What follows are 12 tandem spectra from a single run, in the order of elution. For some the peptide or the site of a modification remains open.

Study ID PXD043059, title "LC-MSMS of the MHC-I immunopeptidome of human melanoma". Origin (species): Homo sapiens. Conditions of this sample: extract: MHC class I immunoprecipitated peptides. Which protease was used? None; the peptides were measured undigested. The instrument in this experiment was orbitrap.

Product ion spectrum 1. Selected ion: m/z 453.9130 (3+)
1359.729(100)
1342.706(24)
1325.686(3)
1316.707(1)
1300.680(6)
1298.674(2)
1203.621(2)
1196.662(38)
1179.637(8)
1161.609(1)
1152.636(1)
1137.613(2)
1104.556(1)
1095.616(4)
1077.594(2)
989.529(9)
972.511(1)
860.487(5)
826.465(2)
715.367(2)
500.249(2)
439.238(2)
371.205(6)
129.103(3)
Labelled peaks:
mz,ion
860.487,y6
989.529,y7 +E
1104.556,y8 +D
1203.621,y9 +V
371.205,b3 +RVD
500.249,b4 +E
1077.594,b8
715.367,y5-NH3
972.511,y7-NH3
1359.729,precursor
Peptide matches:
1) RVDEKHRRTY [90%]
Mass error: +0.3 ppm; Observed mass: 1358.717 Da

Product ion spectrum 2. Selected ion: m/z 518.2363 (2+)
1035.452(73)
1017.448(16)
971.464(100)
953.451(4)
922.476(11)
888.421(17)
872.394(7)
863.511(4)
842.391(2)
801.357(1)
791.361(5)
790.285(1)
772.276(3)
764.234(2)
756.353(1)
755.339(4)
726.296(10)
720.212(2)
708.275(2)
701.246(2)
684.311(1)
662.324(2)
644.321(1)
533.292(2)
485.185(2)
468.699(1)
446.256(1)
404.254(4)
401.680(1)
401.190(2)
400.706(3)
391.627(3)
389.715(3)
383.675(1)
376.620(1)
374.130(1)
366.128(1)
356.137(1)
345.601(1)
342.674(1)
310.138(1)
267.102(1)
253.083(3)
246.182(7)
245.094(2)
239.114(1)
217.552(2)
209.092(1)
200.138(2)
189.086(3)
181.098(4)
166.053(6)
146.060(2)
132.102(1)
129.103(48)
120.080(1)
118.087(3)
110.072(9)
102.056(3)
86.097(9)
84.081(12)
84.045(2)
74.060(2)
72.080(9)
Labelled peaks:
mz,ion
118.087,y1 +V
246.182,y2 +K
404.254,y4 +SA
533.292,y5 +E
662.324,y6 +E
888.421,y8 +PE
245.094,b2 +M[+15.9949]P
790.285,b7
644.321,y6-H2O
181.098,b2-CH4SO
310.138,b3-CH4SO
701.246,b6-H2O
726.296,b7-CH4SO
772.276,b7-H2O
72.080,imm(V)
84.045,imm(E-H2O)
84.081,imm(K-NH3)
102.056,imm(E)
Peptide matches:
1) M[+15.9949]PEEESAKV [90%]
Mass error: -0.9 ppm; Observed mass: 1034.458 Da

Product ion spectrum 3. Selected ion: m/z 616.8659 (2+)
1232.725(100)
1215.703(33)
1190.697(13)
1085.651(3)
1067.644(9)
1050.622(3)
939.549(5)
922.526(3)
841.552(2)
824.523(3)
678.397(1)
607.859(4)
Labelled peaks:
mz,ion
678.397,y5
824.523,b6
939.549,b7 +D
1067.644,b8 +K
922.526,b7-NH3
1050.622,b8-NH3
607.859,precursor-H2O++
1232.725,precursor
Peptide matches:
1) RIREIRDKF [99%]
Mass error: +1.9 ppm; Observed mass: 1231.717 Da

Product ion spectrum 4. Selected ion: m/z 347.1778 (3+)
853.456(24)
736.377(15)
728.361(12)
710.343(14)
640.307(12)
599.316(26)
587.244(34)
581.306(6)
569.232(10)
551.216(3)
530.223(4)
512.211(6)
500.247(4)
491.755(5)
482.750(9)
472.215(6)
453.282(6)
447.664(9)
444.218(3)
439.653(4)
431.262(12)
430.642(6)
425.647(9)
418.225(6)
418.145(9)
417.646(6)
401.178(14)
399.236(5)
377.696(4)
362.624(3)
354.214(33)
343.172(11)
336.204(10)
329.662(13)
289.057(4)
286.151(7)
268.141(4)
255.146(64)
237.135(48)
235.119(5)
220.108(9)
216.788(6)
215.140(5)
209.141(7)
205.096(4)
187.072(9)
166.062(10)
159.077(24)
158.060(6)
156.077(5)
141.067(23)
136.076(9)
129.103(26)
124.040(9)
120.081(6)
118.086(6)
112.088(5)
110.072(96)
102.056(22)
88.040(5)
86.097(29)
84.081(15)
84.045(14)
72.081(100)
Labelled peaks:
mz,ion
118.086,y1 +V
255.146,y2 +H
354.214,y3 +V
453.282,y4 +V
853.456,y7 +RED
491.755,y8++ +E
187.072,b2 +GE
343.172,b3 +R
472.215,b4 +E
587.244,b5 +D
237.135,y2-H2O
336.204,y3-H2O
418.225,y7-H2O++
482.750,y8-H2O++
569.232,b5-H2O
159.077,a2
444.218,a4
268.141,internal ER-H2O
286.151,internal ER
401.178,internal RED
500.247,internal REDV
530.223,internal ERED
72.081,imm(V)
84.045,imm(E-H2O)
88.040,imm(D)
102.056,imm(E)
110.072,imm(H)
112.088,imm(R-NH3)
Peptide matches:
1) GEREDVVHV [99%]
Mass error: +2.1 ppm; Observed mass: 1038.512 Da

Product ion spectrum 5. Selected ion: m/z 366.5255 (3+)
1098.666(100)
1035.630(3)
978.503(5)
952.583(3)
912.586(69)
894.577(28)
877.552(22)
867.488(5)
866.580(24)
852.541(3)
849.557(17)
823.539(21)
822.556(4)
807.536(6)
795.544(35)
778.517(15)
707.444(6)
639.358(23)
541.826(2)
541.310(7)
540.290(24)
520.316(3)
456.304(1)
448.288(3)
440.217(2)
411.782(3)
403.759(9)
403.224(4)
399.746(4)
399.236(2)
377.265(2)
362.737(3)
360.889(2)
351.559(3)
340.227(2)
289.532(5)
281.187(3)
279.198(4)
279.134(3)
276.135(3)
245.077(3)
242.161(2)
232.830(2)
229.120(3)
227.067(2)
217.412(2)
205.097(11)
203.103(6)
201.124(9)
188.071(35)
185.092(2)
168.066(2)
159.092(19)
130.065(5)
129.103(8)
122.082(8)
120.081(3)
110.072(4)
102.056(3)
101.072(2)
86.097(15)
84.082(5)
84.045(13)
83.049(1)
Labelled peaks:
mz,ion
403.224,y3 +REV
540.290,y4 +H
639.358,y5 +V
229.120,y2-H2O
978.503,y8-H2O
203.103,a2
84.045,imm(E-H2O)
86.097,imm(L/I)
102.056,imm(E)
110.072,imm(H)
Peptide matches:
1) TEDIVHREV [80%]
2) EDIVHREVT [10%]
Observed mass: 1096.555 Da

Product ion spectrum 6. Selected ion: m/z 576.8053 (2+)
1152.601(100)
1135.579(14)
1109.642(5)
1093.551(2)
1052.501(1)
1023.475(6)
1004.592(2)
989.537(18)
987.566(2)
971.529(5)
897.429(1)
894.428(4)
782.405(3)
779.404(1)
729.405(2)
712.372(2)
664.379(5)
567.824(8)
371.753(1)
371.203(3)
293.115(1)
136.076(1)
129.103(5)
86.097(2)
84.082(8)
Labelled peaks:
mz,ion
782.405,y6
897.429,y7 +D
371.203,b3 +RVD
729.405,b6 +TTR
971.529,b8 +IE
293.115,y2-H2O
712.372,b6-NH3
1152.601,precursor
86.097,imm(L/I)
136.076,imm(Y)
Peptide matches:
1) RVDTTRIEY [90%]
Mass error: +2.2 ppm; Observed mass: 1151.596 Da
Looks chimeric with: KEDDVRQYV (2+), giving y5 664.379, y6 779.404, y7 894.428, y8 1023.475

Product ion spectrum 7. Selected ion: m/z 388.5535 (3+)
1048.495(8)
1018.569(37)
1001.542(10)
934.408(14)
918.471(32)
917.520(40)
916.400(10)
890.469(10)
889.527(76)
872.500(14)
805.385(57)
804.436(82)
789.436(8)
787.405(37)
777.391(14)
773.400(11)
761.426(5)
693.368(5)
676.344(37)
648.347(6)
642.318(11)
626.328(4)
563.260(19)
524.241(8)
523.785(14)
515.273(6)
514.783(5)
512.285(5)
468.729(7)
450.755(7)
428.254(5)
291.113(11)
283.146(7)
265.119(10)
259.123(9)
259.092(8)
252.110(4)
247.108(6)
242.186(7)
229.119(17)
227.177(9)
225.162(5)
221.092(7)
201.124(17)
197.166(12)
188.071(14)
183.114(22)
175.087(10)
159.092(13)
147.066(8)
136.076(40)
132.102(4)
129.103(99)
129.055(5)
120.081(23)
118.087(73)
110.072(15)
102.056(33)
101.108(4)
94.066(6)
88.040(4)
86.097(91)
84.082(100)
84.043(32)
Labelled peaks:
mz,ion
118.087,y1 +V
242.186,b2 +KL
804.436,b6
917.520,b7 +L
523.785,b8++ +E
229.119,y2-H2O
225.162,b2-NH3
787.405,b6-NH3
450.755,b7-NH3++
514.783,b8-H2O++
515.273,b8-NH3++
101.108,a1
889.527,a7
563.260,internal YQRD
84.043,imm(E-H2O)
84.082,imm(K-NH3)
86.097,imm(L/I)
88.040,imm(D)
102.056,imm(E)
136.076,imm(Y)
Peptide matches:
1) KLYQRDLEV [98%]
Mass error: +3.5 ppm; Observed mass: 1162.639 Da

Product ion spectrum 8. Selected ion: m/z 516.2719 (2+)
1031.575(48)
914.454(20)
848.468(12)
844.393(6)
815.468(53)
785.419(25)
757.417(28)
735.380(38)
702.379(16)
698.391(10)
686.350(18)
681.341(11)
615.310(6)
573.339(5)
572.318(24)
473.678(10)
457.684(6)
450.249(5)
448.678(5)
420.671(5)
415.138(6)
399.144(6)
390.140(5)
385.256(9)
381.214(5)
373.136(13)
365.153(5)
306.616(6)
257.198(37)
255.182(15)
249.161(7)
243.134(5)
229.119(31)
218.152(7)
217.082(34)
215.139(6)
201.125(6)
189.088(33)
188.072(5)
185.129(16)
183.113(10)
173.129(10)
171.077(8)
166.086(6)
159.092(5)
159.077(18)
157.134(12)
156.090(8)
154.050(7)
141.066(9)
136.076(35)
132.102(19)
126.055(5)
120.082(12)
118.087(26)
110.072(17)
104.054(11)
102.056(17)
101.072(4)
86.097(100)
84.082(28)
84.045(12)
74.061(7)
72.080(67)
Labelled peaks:
mz,ion
118.087,y1 +V
573.339,y5
702.379,y6 +E
815.468,y7 +L
217.082,b2 +SE
615.310,b5 +LER
686.350,b6 +A
785.419,b7 +V
914.454,b8 +E
229.119,y2-H2O
189.088,a2
215.139,internal EL-CO
243.134,internal EL
72.080,imm(V)
84.045,imm(E-H2O)
86.097,imm(L/I)
102.056,imm(E)
Peptide matches:
1) SELERAVEV [99%]
Mass error: -0.2 ppm; Observed mass: 1030.529 Da

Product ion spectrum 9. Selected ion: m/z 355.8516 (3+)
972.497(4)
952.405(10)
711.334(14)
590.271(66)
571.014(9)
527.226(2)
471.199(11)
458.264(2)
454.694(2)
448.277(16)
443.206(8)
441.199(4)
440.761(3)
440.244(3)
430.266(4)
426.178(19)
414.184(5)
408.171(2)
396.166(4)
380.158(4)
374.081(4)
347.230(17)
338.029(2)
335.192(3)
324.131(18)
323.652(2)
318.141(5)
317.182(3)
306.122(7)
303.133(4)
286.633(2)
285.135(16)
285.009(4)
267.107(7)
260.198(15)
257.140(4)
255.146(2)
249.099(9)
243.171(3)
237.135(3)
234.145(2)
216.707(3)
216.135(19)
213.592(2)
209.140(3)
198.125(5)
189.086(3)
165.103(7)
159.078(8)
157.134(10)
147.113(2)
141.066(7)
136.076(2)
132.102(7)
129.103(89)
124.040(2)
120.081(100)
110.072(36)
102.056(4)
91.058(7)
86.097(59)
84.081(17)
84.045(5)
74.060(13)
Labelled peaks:
mz,ion
132.102,y1 +I
260.198,y2 +K
347.230,y3 +S
448.277,y4 +T
440.244,y7++ +HFF
324.131,b3 +GEH
471.199,b4 +F
243.171,y2-NH3
430.266,y4-H2O
306.122,b3-H2O
159.078,a2
443.206,a4
189.086,internal TS
198.125,internal SK-H2O
216.135,internal SK
257.140,internal HF-CO
285.135,internal HF
317.182,internal TSK
74.060,imm(T)
84.045,imm(E-H2O)
84.081,imm(K-NH3)
86.097,imm(L/I)
102.056,imm(E)
110.072,imm(H)
120.081,imm(F)
Peptide matches:
1) GEHFFTSKI [99%]
Mass error: +3.6 ppm; Observed mass: 1064.533 Da

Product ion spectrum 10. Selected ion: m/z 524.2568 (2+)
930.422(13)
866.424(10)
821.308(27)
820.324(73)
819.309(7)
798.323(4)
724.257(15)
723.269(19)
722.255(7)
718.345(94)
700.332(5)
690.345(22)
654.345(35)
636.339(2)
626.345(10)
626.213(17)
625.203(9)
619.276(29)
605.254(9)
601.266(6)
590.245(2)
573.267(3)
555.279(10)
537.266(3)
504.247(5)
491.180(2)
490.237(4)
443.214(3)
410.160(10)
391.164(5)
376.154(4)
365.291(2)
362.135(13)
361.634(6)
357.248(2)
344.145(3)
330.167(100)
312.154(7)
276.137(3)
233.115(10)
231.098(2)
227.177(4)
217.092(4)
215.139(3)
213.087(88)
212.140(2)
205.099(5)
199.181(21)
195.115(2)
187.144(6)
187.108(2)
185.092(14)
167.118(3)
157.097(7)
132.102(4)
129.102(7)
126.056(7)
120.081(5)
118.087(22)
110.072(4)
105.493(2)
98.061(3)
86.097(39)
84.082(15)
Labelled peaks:
mz,ion
118.087,y1 +V
233.115,y2 +D
330.167,y3 +P
276.137,b2 +KM[+15.9949]
391.164,b3 +D
504.247,b4 +I
619.276,b5 +D
718.345,b6 +V
930.422,b8 +PD
312.154,y3-H2O
212.140,b2-CH4SO
555.279,b5-CH4SO
601.266,b5-H2O
654.345,b6-CH4SO
700.332,b6-H2O
866.424,b8-CH4SO
690.345,a6
344.145,internal DID
376.154,internal M[+15.9949]DI
443.214,internal DIDV
491.180,internal M[+15.9949]DID
84.082,imm(K-NH3)
86.097,imm(L/I)
Peptide matches:
1) KM[+15.9949]DIDVPDV [99%]
Mass error: +3.5 ppm; Observed mass: 1046.499 Da

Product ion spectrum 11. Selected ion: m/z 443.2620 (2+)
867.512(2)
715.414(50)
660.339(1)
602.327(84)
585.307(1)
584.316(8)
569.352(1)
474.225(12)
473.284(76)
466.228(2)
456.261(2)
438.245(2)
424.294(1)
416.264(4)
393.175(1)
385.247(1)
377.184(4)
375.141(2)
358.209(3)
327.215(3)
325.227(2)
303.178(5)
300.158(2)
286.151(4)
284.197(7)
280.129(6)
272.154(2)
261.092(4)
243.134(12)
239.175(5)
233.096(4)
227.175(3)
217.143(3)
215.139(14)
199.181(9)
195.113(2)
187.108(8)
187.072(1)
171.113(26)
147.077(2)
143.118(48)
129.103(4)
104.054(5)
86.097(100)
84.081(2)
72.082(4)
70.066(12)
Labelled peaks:
mz,ion
147.077,y2 +GA
303.178,y3 +R
416.264,y4 +I
473.284,y5 +G
602.327,y6 +E
715.414,y7 +L
358.209,y7++
171.113,b2 +GL
284.197,b3 +L
286.151,y3-NH3
456.261,y5-NH3
584.316,y6-H2O
143.118,a2
187.072,internal EG
199.181,internal LL-CO
215.139,internal LE-CO
227.175,internal LL
243.134,internal LE
300.158,internal LEG
327.215,internal GIR
86.097,imm(L/I)
Peptide matches:
1) GLLEGIRGA [99%]
Mass error: +1.7 ppm; Observed mass: 884.509 Da

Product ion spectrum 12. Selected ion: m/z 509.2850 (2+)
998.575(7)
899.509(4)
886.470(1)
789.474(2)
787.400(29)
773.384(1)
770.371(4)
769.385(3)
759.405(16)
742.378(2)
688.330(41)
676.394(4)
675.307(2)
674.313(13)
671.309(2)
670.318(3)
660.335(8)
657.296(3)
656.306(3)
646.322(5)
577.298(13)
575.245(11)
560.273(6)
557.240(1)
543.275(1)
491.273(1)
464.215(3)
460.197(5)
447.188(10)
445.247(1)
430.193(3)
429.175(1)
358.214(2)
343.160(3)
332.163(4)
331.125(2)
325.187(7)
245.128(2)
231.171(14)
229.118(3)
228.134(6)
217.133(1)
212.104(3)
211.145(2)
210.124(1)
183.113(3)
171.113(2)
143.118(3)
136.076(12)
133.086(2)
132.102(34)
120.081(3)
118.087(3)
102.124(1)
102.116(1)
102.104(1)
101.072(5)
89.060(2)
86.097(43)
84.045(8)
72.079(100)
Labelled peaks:
mz,ion
132.102,y1 +L
231.171,y2 +V
211.145,b2 +LP
358.214,b3 +F
445.247,b4 +S
560.273,b5 +D
688.330,b6 +Q
787.400,b7 +V
886.470,b8 +V
670.318,b6-H2O
671.309,b6-NH3
769.385,b7-H2O
770.371,b7-NH3
660.335,a6
759.405,a7
217.133,internal PF-CO
228.134,internal QV
245.128,internal PF
331.125,internal SDQ
332.163,internal PFS
343.160,internal DQV
430.193,internal SDQV
447.188,internal PFSD
575.245,internal PFSDQ
674.313,internal PFSDQV
72.079,imm(V)
84.045,imm(Q-NH3)
86.097,imm(L/I)
101.072,imm(Q)
120.081,imm(F)
Peptide matches:
1) LPFSDQVVL [99%]
Mass error: +1.2 ppm; Observed mass: 1016.555 Da